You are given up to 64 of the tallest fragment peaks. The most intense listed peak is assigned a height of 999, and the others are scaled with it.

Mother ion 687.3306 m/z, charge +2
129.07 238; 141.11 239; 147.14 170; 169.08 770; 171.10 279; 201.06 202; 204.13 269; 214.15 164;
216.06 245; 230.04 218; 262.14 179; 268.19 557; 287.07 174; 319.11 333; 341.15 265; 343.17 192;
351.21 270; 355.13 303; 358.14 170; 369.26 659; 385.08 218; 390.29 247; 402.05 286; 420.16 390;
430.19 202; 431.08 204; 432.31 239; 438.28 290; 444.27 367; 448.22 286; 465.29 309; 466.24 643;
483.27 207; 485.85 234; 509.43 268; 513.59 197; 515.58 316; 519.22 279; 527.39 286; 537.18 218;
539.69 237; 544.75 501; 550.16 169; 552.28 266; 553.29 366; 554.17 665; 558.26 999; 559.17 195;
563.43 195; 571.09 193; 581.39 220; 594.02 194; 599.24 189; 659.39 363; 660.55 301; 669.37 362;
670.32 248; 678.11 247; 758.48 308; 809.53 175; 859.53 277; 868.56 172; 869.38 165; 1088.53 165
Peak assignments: 147.14 (y1) | 204.13 (y2) | 319.11 (y3) | 390.29 (y4) | 558.26 (y6) | 659.39 (y7) | 758.48 (y8) | 859.53 (y9) | 1088.53 (y11) | 544.75 (y11(2+)) | 171.10 (b2) | 129.07 (y1-18) | 268.19 (b3-18) | 599.24 (b6-17) | 559.17 (y6 M+1)
Likeliest peptide: LGDNDTVTPAADGK, very high, 99%
Modified residues: none; Molecular formula: C56H92N16O24; Theoretical neutral mass: 1372.6470 Da; Mass error: -0.3 ppm; Bonds covered: 10 of 13; Precursor neutral mass: 1372.647 Da; Termini: one end was not made by the enzyme

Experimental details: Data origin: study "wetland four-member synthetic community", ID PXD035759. Sample details: organism: Ruminiclostridium cellulolyticum + Desulfovibrio vulgaris + Methanospirillum hungatei + Methanosaeta concilii; strain: H10 + Hildenborough + JF-1 + GP6; material: cells (quad-culture cell pellet); medium: modified VM medium with 10 g/L cellulose. Digestion was done with trypsin. Acquired on LTQ Orbitrap Elite with HCD. Fragment masses are of low resolution, good to about 0.5 m/z.